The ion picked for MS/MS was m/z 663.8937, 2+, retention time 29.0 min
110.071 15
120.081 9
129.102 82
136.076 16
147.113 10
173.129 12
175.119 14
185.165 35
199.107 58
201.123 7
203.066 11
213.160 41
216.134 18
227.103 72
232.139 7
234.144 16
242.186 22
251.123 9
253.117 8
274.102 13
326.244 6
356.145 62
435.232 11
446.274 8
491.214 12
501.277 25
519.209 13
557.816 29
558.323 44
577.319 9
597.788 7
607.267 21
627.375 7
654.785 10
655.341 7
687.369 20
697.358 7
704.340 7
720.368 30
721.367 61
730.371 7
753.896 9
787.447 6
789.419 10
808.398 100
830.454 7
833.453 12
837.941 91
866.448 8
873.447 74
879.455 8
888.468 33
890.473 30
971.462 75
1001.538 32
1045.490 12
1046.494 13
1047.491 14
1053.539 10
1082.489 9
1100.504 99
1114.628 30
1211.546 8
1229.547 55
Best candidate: LVLKWEGPGLSK (confidence 99%)
Chemical formula: C63H103N15O16; Theoretical neutral mass: 1325.7707 Da; Cleavages seen: 7 of 11; From protein: Sulfatase (Amuc_0451, B2UNH7); Location: 693-704; Order not shown by the fragments: L1-V2, G7-L10
Explained peaks: 129.102: y1-H2O | 147.113: y1 | 185.165: a2 | 213.160: b2 | 216.134: y2-H2O | 234.144: y2 | 326.244: b3 | 501.277: y9^2 | 557.816: y10^2 | 558.323: y6 | 687.369: y7 | 873.447: y8 | 1001.538: y9 | 1114.628: y10

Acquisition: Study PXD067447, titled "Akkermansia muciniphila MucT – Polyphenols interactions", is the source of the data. Sample organism: Akkermansia muciniphila ATCC BAA-835. Experimental condition: strain: MucT (ATCC BAA-835); material: cells; medium: basal medium; treatment: vehicle control; time: 12 h. Protein digestion was performed with trypsin. Data were collected with HCD fragmentation on Orbitrap Exploris 480.